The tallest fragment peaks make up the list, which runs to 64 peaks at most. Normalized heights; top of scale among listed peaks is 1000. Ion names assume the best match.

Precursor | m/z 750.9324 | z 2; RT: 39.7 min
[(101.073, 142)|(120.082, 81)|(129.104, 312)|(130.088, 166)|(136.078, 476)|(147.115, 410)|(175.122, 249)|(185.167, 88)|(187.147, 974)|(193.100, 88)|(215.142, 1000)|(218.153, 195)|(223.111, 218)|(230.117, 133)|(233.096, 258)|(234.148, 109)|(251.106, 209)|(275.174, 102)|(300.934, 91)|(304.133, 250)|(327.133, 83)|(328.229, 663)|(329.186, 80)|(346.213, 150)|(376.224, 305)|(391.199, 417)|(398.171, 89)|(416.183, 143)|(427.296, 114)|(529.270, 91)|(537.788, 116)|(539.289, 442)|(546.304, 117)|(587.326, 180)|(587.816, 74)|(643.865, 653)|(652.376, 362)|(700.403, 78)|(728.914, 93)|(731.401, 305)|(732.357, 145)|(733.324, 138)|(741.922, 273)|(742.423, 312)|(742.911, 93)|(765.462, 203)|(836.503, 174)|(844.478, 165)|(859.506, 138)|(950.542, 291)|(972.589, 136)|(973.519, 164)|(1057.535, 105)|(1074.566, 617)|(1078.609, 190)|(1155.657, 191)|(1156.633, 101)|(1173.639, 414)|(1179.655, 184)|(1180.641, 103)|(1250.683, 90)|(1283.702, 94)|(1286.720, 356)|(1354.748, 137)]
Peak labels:
ion	m/z
y1	147.115
y2	218.153
y3	346.213
y7	844.478
y8	973.519
y9	1074.566
y9++	537.788
y10	1173.639
y10++	587.326
y11	1286.720
y11++	643.865
y12++	700.403
b2	215.142
b3	328.229
b4	427.296
b10	1155.657
b11	1283.702
b12	1354.748
y1-H2O	129.104
y1-NH3	130.088
y3-NH3	329.186
y9-NH3	1057.535
y9-NH3++	529.270
a2	187.147
precursor-H2O++	741.922
precursor-NH3++	742.423
immonium Q	101.073
Peptide call: TILVTEIRNDQAK
Match probability: 0.99
Runners-up: none found
Modifications: none; Chemical formula: C64H113N19O22; Explained intensity: 55%; Backbone bonds with an ion: 9 of 12; Source protein: Foldase protein PrsA (prsA, A0AAW9K2S6); Protein positions: 245-257
Further peaks fit a co-eluting peptide: YSATQNAIIYTQK [z=2] - b2 251.106, y2 275.174, y3 376.224, y4 539.289, y5 652.376, y6 765.462, y7 836.503, y8 950.542, y9 1078.609, y10 1179.655, y11 1250.683

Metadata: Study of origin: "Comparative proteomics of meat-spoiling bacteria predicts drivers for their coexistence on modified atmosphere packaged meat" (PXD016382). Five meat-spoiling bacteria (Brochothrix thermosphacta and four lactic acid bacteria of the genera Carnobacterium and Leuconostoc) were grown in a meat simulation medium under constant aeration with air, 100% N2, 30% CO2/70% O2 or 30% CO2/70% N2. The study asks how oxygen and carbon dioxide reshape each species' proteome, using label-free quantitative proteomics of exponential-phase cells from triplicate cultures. The sample: material: bacterial cells; medium: meat simulation medium; time: exponential growth phase. Enzyme: trypsin. Instrument: Q Exactive HF-X (fragmentation by HCD).